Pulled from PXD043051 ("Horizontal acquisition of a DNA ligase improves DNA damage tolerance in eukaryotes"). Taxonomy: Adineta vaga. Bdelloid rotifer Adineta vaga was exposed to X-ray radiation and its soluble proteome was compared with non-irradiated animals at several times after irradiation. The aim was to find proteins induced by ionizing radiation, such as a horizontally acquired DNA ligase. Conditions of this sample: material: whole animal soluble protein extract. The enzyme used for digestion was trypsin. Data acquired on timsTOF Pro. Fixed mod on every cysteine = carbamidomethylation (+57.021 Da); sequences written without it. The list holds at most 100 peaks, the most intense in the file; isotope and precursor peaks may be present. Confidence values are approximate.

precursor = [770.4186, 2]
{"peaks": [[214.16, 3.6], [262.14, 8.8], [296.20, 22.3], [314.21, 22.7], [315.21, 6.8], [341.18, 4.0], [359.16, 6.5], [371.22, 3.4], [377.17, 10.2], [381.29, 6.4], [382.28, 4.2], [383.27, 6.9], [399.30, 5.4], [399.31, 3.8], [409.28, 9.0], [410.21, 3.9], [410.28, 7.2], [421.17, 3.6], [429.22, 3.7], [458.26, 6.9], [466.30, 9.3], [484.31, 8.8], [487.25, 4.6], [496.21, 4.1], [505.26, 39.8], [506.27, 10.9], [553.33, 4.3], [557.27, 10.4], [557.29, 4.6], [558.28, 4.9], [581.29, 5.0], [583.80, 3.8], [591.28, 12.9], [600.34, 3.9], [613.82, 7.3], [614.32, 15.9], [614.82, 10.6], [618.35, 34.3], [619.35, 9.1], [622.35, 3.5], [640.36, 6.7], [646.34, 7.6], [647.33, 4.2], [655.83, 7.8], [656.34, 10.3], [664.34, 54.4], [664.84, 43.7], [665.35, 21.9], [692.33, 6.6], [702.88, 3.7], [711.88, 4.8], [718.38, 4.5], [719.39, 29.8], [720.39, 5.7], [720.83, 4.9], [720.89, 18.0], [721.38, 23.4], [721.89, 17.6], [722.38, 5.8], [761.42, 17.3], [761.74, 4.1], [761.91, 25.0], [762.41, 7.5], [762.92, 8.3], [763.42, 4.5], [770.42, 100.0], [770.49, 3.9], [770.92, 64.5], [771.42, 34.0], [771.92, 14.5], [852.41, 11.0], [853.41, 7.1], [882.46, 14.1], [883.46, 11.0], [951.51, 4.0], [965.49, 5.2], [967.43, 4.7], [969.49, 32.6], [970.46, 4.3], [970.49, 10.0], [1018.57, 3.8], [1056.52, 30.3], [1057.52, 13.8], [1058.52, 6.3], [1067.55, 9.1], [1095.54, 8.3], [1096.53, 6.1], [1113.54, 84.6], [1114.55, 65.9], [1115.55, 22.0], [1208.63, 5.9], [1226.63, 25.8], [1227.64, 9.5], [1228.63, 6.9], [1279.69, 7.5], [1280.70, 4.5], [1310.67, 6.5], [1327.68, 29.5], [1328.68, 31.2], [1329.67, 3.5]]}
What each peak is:
262.14: y(2)
296.20: b(3)-H2O
314.21: b(3)
315.21: b(3) 13C
359.16: y(3)-H2O
377.17: y(3)
409.28: b(4)-H2O
458.26: internal TIKD
466.30: b(5)-H2O
484.31: b(5)
487.25: y(4)-H2O
505.26: y(4)
506.27: y(4) 13C
553.33: b(6)-H2O
557.27: y(10)(2+)
600.34: y(5)-H2O
613.82: y(11)(2+)
618.35: y(5)
619.35: y(5) 13C
640.36: b(7)-H2O
655.83: y(12)-NH3(2+)
664.34: y(12)(2+)
664.84: y(12)(2+) 13C
665.35: y(12)(2+) 13C2
711.88: y(13)-H2O(2+)
719.39: y(6)
720.39: y(6) 13C
720.89: y(13)(2+)
721.38: y(13)(2+) 13C
721.89: y(13)(2+) 13C2
761.42: parent-H2O(2+)
761.91: parent-NH3(2+)
762.41: parent-NH3(2+) 13C
762.92: parent-NH3(2+) 13C2
763.42: parent-NH3(2+) 13C3
770.42: parent(2+)
770.92: parent(2+) 13C
771.42: parent(2+) 13C2
771.92: parent(2+) 13C3
882.46: y(7)
883.46: y(7) 13C
969.49: y(8)
970.49: y(8) 13C
1056.52: y(9)
1057.52: y(9) 13C
1058.52: y(9) 13C2
1095.54: y(10)-H2O
1096.53: y(10)-H2O 13C
1113.54: y(10)
1114.55: y(10) 13C
1115.55: y(10) 13C2
1208.63: y(11)-H2O
1226.63: y(11)
1227.64: y(11) 13C
1310.67: y(12)-NH3
1327.68: y(12)
1328.68: y(12) 13C
1329.67: y(12) 13C2
Peptide matches:
#1 VLTLGSSYTIKDDK	99%
Mods: none; Formula: C68H114N16O24; Theoretical neutral mass: 1538.8192 Da; Precursor error: +2.2 ppm; Backbone bonds with an ion: 12 of 13; Protein match: Lipid/polyisoprenoid-binding YceI-like domain-containing protein (EDS130_LOCUS4257, A0A813S3Z9); Protein positions: 40-53; Measured neutral mass: 1538.823 Da